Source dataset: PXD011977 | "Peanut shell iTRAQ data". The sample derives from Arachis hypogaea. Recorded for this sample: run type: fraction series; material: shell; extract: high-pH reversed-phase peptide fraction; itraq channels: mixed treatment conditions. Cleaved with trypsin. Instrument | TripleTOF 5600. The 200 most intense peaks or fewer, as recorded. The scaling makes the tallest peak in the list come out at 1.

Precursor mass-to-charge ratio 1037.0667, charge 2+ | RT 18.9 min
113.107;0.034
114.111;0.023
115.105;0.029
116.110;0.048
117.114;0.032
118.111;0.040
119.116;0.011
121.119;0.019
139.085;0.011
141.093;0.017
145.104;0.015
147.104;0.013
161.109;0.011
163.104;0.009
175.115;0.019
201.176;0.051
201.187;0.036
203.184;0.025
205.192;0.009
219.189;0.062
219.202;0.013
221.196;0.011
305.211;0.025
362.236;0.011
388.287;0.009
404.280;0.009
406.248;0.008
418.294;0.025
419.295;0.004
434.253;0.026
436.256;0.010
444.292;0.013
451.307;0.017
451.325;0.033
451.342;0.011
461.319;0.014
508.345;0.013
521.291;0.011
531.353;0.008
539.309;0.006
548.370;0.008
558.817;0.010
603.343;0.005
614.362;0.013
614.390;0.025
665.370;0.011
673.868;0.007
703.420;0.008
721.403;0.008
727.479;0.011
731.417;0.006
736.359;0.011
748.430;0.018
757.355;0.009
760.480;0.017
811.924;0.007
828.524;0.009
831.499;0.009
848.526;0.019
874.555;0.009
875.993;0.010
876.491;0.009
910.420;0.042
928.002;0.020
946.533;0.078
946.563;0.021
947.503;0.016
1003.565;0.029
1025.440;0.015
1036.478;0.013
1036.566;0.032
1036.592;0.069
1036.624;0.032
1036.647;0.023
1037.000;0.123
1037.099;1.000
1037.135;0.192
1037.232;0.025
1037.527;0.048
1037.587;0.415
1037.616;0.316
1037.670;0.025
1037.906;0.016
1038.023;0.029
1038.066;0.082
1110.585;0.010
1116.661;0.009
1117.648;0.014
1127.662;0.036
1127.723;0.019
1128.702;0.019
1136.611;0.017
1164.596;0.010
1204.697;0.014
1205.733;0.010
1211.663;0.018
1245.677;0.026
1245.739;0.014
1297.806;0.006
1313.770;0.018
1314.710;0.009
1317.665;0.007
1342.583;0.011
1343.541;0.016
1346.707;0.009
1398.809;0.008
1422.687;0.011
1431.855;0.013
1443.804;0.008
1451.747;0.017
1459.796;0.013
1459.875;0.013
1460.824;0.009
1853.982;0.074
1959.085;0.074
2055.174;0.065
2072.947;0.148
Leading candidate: [iTRAQ8plex]-RGIEADGIETLYK[iTRAQ8plex] (0.99)
Modifications: an iTRAQ 8-plex tag on the N-terminus and an iTRAQ 8-plex tag on K13 | Monoisotopic mass: 2072.1727 Da | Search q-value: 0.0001 | Taxon: Arachis hypogaea | Residues whose order the peaks leave open: G2-E4
Interpreted peaks: 113.107 tag reporter, 114.111 tag reporter, 115.105 tag reporter, 116.110 tag reporter, 117.114 tag reporter, 118.111 tag reporter, 119.116 tag reporter, 121.119 tag reporter, 451.325 y1, 461.319 b1, 558.817 b8^2, 614.390 y2, 673.868 b10^2, 721.403 b11-H2O^2, 727.479 y3, 760.480 b4, 811.924 b12^2, 828.524 y4, 831.499 b5, 946.533 b6, 1003.565 b7, 1037.099 p^2, 1127.662 y7, 1245.677 b9, 1346.707 b10, 1459.796 b11